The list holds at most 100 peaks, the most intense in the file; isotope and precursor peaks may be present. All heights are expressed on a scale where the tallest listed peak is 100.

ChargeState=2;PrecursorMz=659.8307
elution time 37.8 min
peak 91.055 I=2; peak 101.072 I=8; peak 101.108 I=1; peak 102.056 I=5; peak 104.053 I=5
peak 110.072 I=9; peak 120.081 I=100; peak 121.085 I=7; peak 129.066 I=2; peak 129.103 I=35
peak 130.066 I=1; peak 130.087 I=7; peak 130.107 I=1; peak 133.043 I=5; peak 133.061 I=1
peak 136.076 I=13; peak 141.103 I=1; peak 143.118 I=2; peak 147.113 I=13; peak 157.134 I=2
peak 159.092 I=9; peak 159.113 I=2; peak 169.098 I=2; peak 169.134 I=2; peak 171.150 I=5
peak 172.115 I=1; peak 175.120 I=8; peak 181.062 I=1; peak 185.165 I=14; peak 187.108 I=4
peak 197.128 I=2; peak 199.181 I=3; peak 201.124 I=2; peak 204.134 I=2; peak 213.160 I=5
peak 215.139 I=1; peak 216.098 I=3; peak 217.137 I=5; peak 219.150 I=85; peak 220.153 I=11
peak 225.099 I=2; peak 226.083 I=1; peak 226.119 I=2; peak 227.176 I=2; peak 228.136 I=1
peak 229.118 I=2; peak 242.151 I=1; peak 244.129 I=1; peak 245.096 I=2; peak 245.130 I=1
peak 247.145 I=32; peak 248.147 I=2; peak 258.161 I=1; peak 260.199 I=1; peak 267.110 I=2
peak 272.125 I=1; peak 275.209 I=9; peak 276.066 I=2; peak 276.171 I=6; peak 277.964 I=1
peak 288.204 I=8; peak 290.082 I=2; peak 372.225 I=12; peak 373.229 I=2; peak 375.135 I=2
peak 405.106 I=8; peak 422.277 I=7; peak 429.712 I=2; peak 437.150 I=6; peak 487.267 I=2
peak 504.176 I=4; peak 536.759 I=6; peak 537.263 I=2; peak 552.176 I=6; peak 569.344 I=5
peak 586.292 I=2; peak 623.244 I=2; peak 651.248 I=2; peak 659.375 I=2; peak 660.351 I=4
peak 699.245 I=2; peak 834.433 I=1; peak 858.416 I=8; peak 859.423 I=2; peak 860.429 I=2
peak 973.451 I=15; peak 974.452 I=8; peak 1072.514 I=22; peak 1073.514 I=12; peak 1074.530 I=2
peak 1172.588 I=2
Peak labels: 147.113 y1, 275.209 y2, 422.277 y3, 569.344 y4, 858.416 y6, 429.712 y6^2+, 973.451 y7, 1072.514 y8, 536.759 y8^2+, 586.292 y9^2+, 247.145 b2, 129.103 y1-18, 130.087 y1-17, 219.150 a2, 276.066 int DC(cam), 276.171 int FK, 290.082 int C(cam)E, 375.135 int VDC(cam), 405.106 int DC(cam)E, 437.150 int C(cam)EF, 504.176 int VDC(cam)E, 552.176 int DC(cam)EF, 101.108 imm. K, 102.056 imm. E, 120.081 imm. F, 133.043 imm. C(cam), 121.085 imm. F 13C, 130.107 y1-18 13C, 220.153 a2 13C, 248.147 b2 13C, 537.263 y8^2+ 13C, 859.423 y6 13C, 860.429 y6 13C2, 974.452 y7 13C, 1073.514 y8 13C
ID: FVVDC(cam)EFFKK, almost certain, 99%
Modified residues: carbamidomethylation on C5 | Elemental formula: C63H91N13O16S | Explained intensity: 71% | From protein: GPI inositol-deacylase (Pgap1, Q3UUQ7)

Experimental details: In terms of species, the sample is from Mus musculus. Experimental condition: strain: GAN-KP gastric cancer cells; material: extracellular vesicles from conditioned medium. Cleaved with trypsin. Spectra from Q Exactive.